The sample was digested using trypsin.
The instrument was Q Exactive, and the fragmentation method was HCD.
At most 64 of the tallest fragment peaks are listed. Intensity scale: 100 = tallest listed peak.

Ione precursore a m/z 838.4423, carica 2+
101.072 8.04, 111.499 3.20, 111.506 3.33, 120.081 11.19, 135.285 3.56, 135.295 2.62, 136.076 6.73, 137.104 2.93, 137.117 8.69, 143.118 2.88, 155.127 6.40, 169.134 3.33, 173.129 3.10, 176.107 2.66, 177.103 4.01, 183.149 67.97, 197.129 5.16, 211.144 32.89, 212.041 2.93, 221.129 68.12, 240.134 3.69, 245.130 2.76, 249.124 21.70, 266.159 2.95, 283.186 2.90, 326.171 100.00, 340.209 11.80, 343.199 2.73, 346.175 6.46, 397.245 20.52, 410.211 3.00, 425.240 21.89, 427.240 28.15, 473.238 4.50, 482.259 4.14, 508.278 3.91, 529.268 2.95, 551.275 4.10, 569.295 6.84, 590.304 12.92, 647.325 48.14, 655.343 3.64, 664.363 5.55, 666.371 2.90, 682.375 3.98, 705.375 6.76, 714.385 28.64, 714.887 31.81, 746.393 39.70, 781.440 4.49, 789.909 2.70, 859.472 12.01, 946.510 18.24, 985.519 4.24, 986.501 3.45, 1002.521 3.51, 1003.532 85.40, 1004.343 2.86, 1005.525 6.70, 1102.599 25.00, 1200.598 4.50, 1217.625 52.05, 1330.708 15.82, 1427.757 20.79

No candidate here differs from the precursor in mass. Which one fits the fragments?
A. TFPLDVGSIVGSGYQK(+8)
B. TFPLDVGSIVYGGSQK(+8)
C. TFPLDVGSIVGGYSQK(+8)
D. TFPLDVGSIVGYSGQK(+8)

Option D: TFPLDVGSIVGYSGQK(+8).

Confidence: near certain, 99%
Labelled peaks:
- 101.072: Imm-Q
- 120.081: Imm-F
- 136.076: Imm-Y
- 137.117: y_1-18
- 155.127: y_1
- 183.149: internal PL-28
- 211.144: internal PL
- 221.129: a_2
- 245.130: internal FP
- 249.124: b_2
- 266.159: y_2-17
- 283.186: y_2
- 326.171: internal PLD
- 340.209: y_3
- 346.175: b_3
- 410.211: y_4-17
- 425.240: internal PLDV
- 427.240: y_4
- 473.238: internal FPLD
- 482.259: internal PLDVG
- 569.295: internal PLDVGS
- 590.304: y_5
- 647.325: y_6
- 655.343: b_6-18
- 705.375: y_14-18^2
- 714.385: y_14^2
- 714.887: y_14^2 13C
- 746.393: y_7
- 859.472: y_8
- 946.510: y_9
- 985.519: y_10-18
- 986.501: y_10-17
- 1003.532: y_10
- 1102.599: y_11
- 1200.598: y_12-17
- 1217.625: y_12
- 1330.708: y_13
- 1427.757: y_14